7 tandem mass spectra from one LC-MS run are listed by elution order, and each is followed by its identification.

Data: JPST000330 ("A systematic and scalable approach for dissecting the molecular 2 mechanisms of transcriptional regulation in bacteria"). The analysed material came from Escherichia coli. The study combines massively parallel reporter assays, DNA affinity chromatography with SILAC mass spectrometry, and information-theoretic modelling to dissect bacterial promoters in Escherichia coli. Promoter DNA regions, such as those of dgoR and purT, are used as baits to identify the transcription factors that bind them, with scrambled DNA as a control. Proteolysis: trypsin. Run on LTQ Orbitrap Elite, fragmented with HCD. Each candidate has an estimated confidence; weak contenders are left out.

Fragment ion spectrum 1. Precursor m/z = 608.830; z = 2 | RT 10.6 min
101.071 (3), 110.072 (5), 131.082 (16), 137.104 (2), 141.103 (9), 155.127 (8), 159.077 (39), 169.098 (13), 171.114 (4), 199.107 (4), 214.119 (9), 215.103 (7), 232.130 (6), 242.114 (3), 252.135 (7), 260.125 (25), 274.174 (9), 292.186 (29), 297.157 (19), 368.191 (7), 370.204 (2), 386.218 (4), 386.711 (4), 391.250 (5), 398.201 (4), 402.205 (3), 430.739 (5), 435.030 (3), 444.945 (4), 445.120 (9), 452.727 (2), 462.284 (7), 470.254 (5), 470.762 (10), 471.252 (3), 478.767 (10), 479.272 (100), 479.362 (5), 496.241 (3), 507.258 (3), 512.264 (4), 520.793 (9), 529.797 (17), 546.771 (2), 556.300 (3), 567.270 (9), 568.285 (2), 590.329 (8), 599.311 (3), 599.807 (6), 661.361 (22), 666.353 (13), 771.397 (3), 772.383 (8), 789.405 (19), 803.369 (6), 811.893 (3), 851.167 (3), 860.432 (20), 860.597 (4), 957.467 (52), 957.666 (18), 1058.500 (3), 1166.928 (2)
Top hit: SATPAQAQAVHK(+8) - almost certain, 99%
Cleavages seen: 7 of 11 | Species: Escherichia coli
Fragment matches: imm(Q) = 101.071 | imm(H) = 110.072 | a2+ = 131.082 | PA-CO internal = 141.103 | y1+ = 155.127 | b2+ = 159.077 | PA internal = 169.098 | AV internal = 171.114 | TP internal = 199.107 | a3+ = 232.130 | b3-H2O+ = 242.114 | b3+ = 260.125 | y2-H2O+ = 274.174 | y2+ = 292.186 | PAQ internal = 297.157 | PAQA internal = 368.191 | AQAV internal = 370.204 | y7-NH3++ = 386.711 | y3+ = 391.250 | TPAQ internal = 398.201 | y8++ = 430.739 | y4+ = 462.284 | y9-NH3++ = 470.762 | y9++ = 479.272 | y10-H2O++ = 520.793 | y10++ = 529.797 | y11-H2O++ = 556.300

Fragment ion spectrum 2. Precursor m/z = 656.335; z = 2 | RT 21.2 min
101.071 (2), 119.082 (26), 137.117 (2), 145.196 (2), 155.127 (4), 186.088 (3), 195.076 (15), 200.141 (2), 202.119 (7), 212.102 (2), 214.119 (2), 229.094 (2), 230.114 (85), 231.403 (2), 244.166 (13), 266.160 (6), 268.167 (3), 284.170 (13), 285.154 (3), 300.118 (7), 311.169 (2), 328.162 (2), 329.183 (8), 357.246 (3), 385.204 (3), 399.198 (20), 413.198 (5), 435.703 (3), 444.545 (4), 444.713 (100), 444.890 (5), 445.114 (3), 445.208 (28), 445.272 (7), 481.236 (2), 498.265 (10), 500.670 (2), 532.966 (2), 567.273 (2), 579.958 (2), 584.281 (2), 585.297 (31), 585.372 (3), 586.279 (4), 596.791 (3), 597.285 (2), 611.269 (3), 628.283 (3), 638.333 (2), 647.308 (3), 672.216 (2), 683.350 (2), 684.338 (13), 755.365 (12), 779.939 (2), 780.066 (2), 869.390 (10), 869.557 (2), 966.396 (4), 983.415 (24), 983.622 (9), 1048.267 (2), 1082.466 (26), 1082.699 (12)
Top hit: TQVNNAVSVDEK(+8) - almost certain, 99%
Cleavages seen: 7 of 11 | Species: Escherichia coli
Fragment matches: imm(Q) = 101.071 | y1-H2O+ = 137.117 | y1+ = 155.127 | a2+ = 202.119 | b2-H2O+ = 212.102 | b2+ = 230.114 | y2-H2O+ = 266.160 | y2+ = 284.170 | NAV internal = 285.154 | b3-H2O+ = 311.169 | VNN internal = 328.162 | b3+ = 329.183 | y3+ = 399.198 | y4-NH3+ = 481.236 | y4+ = 498.265 | y5+ = 585.297

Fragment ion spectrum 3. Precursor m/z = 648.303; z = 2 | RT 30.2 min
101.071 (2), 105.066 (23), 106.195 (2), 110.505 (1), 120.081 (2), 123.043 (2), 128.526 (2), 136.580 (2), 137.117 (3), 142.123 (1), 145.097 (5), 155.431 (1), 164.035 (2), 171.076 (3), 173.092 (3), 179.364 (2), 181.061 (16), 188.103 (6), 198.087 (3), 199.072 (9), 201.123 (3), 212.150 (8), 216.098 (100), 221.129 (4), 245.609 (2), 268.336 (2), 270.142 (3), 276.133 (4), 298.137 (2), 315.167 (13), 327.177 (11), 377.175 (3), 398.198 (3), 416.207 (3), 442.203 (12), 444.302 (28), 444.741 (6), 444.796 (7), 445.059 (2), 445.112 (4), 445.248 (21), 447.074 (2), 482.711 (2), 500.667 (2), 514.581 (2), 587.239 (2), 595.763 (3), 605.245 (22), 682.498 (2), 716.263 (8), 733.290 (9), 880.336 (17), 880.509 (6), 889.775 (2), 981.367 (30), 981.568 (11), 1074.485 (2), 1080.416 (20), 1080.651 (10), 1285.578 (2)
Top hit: SQVTFQYDDGK(+8) - almost certain, 99%
Cleavages seen: 6 of 10 | Species: Escherichia coli
Fragment matches: imm(Q) = 101.071 | imm(F) = 120.081 | y1-H2O+ = 137.117 | a2+ = 188.103 | b2-H2O+ = 198.087 | b2-NH3+ = 199.072 | VT internal = 201.123 | y2+ = 212.150 | b2+ = 216.098 | FQ internal = 276.133 | b3-NH3+ = 298.137 | b3+ = 315.167 | y3+ = 327.177 | b4-H2O+ = 398.198 | b4+ = 416.207 | y4+ = 442.203 | y8-NH3++ = 482.711

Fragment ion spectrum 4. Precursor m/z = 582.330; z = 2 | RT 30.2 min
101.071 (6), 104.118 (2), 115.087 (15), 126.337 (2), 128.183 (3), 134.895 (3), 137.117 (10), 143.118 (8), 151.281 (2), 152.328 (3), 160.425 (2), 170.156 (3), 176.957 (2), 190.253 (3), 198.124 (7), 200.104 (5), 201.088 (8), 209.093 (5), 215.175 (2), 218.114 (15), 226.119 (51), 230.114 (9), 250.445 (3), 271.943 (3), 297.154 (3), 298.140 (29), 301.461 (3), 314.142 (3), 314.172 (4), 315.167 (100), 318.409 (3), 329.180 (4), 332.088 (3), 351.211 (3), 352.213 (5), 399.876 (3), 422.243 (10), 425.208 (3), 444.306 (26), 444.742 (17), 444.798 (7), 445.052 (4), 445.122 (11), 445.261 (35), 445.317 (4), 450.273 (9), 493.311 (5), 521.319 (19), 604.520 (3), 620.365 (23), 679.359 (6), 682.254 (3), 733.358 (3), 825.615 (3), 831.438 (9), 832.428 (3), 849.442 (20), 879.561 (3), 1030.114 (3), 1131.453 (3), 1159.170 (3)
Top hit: GIK(+8)DVVTQPQA - almost certain, 99%
Cleavages seen: 3 of 10 | Species: Escherichia coli
Fragment matches: imm(Q) = 101.071 | a2+ = 143.118 | y2-H2O+ = 200.104 | y2-NH3+ = 201.088 | y2+ = 218.114 | y3-H2O+ = 297.154 | y3-NH3+ = 298.140 | DVV internal = 314.172 | y3+ = 315.167 | VTQ internal = 329.180 | K(+8)DV internal = 351.211 | b7-H2O++ = 352.213 | y4-H2O+ = 425.208 | K(+8)DVV internal = 450.273 | b5+ = 521.319

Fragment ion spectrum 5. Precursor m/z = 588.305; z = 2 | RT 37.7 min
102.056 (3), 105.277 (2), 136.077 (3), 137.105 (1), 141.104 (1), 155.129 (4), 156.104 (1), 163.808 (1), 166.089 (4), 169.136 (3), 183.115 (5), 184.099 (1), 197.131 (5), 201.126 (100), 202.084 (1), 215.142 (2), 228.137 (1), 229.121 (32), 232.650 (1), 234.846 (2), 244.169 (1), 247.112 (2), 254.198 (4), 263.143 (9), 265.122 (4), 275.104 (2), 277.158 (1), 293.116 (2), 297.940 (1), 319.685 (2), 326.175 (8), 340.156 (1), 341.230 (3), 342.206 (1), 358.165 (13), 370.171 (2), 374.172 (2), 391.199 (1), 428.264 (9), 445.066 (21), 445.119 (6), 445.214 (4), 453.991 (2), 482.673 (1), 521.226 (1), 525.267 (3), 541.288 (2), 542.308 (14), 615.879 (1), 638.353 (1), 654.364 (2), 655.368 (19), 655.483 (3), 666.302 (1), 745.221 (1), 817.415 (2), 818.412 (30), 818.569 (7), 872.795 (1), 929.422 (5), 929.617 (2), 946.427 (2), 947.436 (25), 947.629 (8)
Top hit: DLEYLNSSVK(+8) - almost certain, 99%
Cleavages seen: 8 of 9 | Species: Escherichia coli
Fragment matches: imm(E) = 102.056 | imm(Y) = 136.077 | y1+ = 155.129 | a2+ = 201.126 | NS internal = 202.084 | LN internal = 228.137 | b2+ = 229.121 | y2+ = 254.198 | y5-NH3++ = 263.143 | EY-CO internal = 265.122 | EY-H2O internal = 275.104 | YL internal = 277.158 | EY internal = 293.116 | y6-NH3++ = 319.685 | b3-H2O+ = 340.156 | y3+ = 341.230 | b3+ = 358.165 | YLN internal = 391.199 | y4+ = 428.264 | b4+ = 521.226 | y5+ = 542.308

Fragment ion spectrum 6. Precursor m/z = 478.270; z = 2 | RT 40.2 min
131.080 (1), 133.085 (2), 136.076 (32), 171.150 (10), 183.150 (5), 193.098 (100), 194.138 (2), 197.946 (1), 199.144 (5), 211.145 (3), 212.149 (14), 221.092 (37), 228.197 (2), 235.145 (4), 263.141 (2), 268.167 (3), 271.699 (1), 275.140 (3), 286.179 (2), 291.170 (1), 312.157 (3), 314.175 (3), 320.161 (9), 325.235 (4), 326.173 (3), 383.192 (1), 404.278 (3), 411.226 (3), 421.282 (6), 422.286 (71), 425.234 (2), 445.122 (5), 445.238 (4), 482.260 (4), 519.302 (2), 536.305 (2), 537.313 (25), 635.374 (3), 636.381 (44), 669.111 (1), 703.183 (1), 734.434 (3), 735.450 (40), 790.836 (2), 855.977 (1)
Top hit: GYVVDPLGK(+8) - almost certain, 99%
Cleavages seen: 6 of 8 | Species: Escherichia coli
Fragment matches: imm(Y) = 136.076 | VV-CO internal = 171.150 | PL-CO internal = 183.150 | a2+ = 193.098 | y2-H2O+ = 194.138 | VV internal = 199.144 | PL internal = 211.145 | y2+ = 212.149 | b2+ = 221.092 | YV-CO internal = 235.145 | YV internal = 263.141 | PLG internal = 268.167 | VDP internal = 312.157 | VVD internal = 314.175 | b3+ = 320.161 | y3+ = 325.235 | DPL internal = 326.173 | DPLG internal = 383.192 | y4-H2O+ = 404.278 | VVDP internal = 411.226 | y4+ = 422.286 | VDPL internal = 425.234 | y5-H2O+ = 519.302 | y5+ = 537.313 | y6+ = 636.381 | y7+ = 735.450

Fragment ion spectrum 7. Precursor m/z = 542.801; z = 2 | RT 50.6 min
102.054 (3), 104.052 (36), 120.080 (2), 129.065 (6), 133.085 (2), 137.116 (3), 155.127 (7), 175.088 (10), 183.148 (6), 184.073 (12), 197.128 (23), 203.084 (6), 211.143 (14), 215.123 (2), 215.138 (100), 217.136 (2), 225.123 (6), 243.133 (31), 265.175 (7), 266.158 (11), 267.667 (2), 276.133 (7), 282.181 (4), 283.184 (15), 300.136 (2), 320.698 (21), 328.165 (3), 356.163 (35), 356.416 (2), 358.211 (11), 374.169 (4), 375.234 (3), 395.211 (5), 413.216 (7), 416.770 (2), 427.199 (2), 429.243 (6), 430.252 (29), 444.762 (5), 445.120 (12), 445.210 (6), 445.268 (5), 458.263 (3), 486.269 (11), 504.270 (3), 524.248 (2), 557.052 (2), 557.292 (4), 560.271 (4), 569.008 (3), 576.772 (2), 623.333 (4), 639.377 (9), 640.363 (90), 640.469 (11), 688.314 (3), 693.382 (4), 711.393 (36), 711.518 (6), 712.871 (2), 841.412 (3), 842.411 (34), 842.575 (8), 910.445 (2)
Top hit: EIMAPLFQK(+8) - almost certain, 99%
Cleavages seen: 6 of 8 | Species: Escherichia coli
Fragment matches: a1+ = 102.054 | imm(M) = 104.052 | imm(F) = 120.080 | y1-H2O+ = 137.116 | y1+ = 155.127 | MA-CO internal = 175.088 | PL-CO internal = 183.148 | MA internal = 203.084 | PL internal = 211.143 | a2+ = 215.138 | b2-H2O+ = 225.123 | b2+ = 243.133 | y2-H2O+ = 265.175 | y2-NH3+ = 266.158 | FQ internal = 276.133 | APL internal = 282.181 | y2+ = 283.184 | MAP internal = 300.136 | y5++ = 320.698 | b3-H2O+ = 356.163 | PLF internal = 358.211 | b3+ = 374.169 | IMAP internal = 413.216 | b4-H2O+ = 427.199 | APLF internal = 429.243 | y3+ = 430.252 | b4+ = 445.210 | PLFQ internal = 486.269 | b5-H2O+ = 524.248